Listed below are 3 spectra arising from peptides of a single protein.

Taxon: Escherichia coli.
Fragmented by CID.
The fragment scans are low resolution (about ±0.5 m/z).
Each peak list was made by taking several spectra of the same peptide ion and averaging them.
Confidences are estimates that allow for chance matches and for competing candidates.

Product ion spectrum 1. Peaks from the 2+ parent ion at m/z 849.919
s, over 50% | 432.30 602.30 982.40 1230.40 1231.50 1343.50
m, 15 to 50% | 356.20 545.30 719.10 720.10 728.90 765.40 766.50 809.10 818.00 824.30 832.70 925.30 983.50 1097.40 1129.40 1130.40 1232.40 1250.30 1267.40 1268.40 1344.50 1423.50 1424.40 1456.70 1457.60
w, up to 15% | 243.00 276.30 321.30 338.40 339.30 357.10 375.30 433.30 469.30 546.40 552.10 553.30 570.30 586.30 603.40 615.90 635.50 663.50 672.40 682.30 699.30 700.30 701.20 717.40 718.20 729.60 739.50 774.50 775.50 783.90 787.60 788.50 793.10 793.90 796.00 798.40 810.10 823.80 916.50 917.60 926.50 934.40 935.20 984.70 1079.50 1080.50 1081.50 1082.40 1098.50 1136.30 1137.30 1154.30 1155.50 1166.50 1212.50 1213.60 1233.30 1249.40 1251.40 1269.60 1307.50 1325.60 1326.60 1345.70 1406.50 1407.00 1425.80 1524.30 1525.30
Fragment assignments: 276.30 = y2, 375.30 = y3, 432.30 = y4, 545.30 = y5, 602.30 = y6, 765.40 = y7, 925.30 = y8, 982.40 = y9, 1129.40 = y10, 1230.40 = y11, 615.90 = y11²⁺, 1343.50 = y12, 672.40 = y12²⁺, 1456.70 = y13, 728.90 = y13²⁺, 793.10 = y14²⁺, 243.00 = b2, 356.20 = b3, 469.30 = b4, 570.30 = b5, 717.40 = b6, 774.50 = b7, 934.40 = b8, 1097.40 = b9, 1154.30 = b10, 1267.40 = b11, 1423.50 = b13, 1212.50 = y11-H2O, 1325.60 = y12-H2O, 552.10 = b5-H2O, 699.30 = b6-H2O, 1079.50 = b9-H2O, 1080.50 = b9-NH3, 1136.30 = b10-H2O, 1137.30 = b10-NH3, 1249.40 = b11-H2O, 1307.50 = b12-NH3, 1406.50 = b13-NH3, 433.30 = y4 iso1, 546.40 = y5 iso1, 603.40 = y6 iso1, 766.50 = y7 iso1, 983.50 = y9 iso1, 1098.50 = b9 iso1, 1130.40 = y10 iso1, 1213.60 = y11-H2O iso1, 1231.50 = y11 iso1, 1268.40 = b11 iso1, 1326.60 = y12-H2O iso1, 1344.50 = y12 iso1, 1424.40 = b13 iso1, 1457.60 = y13 iso1
Leading candidate: NQILTM(+15.99)GC(+57.02)YGIGVTR
Conf.: almost certain

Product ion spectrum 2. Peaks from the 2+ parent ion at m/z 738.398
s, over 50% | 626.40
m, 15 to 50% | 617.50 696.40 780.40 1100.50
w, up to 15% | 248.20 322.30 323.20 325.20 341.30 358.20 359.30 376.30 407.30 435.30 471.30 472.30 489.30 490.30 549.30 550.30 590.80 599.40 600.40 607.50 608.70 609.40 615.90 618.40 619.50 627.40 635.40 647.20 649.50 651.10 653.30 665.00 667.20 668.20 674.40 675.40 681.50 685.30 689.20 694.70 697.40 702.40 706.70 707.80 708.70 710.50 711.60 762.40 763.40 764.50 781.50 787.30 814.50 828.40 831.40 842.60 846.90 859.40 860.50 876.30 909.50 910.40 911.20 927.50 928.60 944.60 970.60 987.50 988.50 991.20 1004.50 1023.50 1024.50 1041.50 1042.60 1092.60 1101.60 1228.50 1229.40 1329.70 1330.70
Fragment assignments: 248.20 = y2, 376.30 = y3, 489.30 = y4, 617.50 = y5, 780.40 = y6, 927.50 = y7, 1041.50 = y8, 626.40 = y10²⁺, 322.30 = b3, 435.30 = b4, 549.30 = b5, 696.40 = b6, 859.40 = b7, 987.50 = b8, 1100.50 = b9, 1228.50 = b10, 1329.70 = b11, 358.20 = y3-H2O, 762.40 = y6-H2O, 909.50 = y7-H2O, 1024.50 = y8-NH3, 831.40 = a7, 490.30 = y4 iso1, 550.30 = b5 iso1, 618.40 = y5 iso1, 697.40 = b6 iso1, 781.50 = y6 iso1, 860.50 = b7 iso1, 910.40 = y7-H2O iso1, 928.60 = y7 iso1, 988.50 = b8 iso1, 1042.60 = y8 iso1, 1101.60 = b9 iso1, 1229.40 = b10 iso1, 1330.70 = b11 iso1
Leading candidate: Q(-17.03)LPLNFYQIQTK
Conf.: almost certain

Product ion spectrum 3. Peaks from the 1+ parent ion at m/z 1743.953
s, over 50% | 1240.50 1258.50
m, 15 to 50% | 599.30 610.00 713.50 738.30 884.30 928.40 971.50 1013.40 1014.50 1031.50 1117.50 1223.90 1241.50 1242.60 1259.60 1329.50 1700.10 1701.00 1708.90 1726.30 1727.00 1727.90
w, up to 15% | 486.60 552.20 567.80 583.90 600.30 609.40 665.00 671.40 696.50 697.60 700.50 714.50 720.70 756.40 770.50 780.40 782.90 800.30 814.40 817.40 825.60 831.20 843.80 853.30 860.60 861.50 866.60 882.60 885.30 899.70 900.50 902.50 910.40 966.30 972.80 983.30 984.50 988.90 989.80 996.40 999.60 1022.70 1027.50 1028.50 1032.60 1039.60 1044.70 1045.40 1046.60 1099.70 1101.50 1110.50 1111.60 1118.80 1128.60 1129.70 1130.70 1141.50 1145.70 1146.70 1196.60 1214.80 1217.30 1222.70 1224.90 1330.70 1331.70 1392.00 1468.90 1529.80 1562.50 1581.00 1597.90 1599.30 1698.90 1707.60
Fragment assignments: 599.30 = y5, 1529.80 = y13, 884.30 = b8, 1031.50 = b9, 1145.70 = b10, 1258.50 = b11, 1468.90 = b13, 1597.90 = b14, 738.30 = b7-H2O, 1013.40 = b9-H2O, 1240.50 = b11-H2O, 1117.50 = y9 or a10, 1727.00 = p-NH3, 600.30 = y5 iso1, 885.30 = b8 iso1, 1014.50 = b9-H2O iso1, 1032.60 = b9 iso1, 1146.70 = b10 iso1, 1241.50 = b11-H2O iso1, 1259.60 = b11 iso1
Leading candidate: TIAELVEQFNLPIEK
Conf.: almost certain

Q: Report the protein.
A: Proline--tRNA ligase (proS, P16659).

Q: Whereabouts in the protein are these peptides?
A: QLPLNFYQIQTK (127-138), TIAELVEQFNLPIEK (262-276), NQILTMGCYGIGVTR (436-450).

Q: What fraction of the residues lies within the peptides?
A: The sequence coverage is 42 of 572 residues, equal to 7%.